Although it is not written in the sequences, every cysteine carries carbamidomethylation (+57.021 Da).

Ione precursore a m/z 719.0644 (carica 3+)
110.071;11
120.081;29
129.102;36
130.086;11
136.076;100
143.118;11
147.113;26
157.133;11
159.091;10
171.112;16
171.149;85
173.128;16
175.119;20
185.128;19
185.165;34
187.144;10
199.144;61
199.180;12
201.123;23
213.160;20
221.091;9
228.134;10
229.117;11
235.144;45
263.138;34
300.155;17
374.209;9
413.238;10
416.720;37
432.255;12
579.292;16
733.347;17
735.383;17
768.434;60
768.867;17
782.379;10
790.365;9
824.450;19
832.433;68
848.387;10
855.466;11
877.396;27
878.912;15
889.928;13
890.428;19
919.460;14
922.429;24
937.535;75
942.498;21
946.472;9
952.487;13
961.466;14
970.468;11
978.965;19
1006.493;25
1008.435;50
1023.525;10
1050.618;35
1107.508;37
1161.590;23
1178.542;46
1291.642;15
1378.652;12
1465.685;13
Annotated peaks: 937.54 = b9, 832.43 = y8, 416.72 = y8^2, 1050.62 = b10, 1006.49 = y10, 175.12 = y1, 824.45 = b8, 735.38 = y7, 300.16 = b3, 579.29 = y5, 171.11 = b2, 919.46 = y9, 143.12 = a2, 413.24 = b4
Peptide: VAELKPDALIVSSPGVVAM(diox)AR
Match confidence: fairly confident, 85%
Other possibilities: other [doubtful, 15%]
Chemical formula: C94H163N25O30S
Calculated mass: 2154.1718 Da
Mass error: -0.2 ppm
Cleavages seen: 12 of 20
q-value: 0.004
Precursor neutral mass: 2154.171 Da
Stretches of unproven order: V1-A2, K5-A8, G15-V16, V17-A20

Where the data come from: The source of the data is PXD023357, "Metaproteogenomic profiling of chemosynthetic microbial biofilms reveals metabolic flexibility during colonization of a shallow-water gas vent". Experimental condition: organism: microbial mat metagenome (Epsilon- and Gammaproteobacteria); material: filamentous microbial biofilm; setting: shallow-water marine gas vent, about 3 m depth; extract: total protein, Laemmli buffer and urea, in-gel trypsin digest; method: label-free nanoLC-MS/MS, C18, Q Exactive HF, data-dependent acquisition. The protease used was trypsin.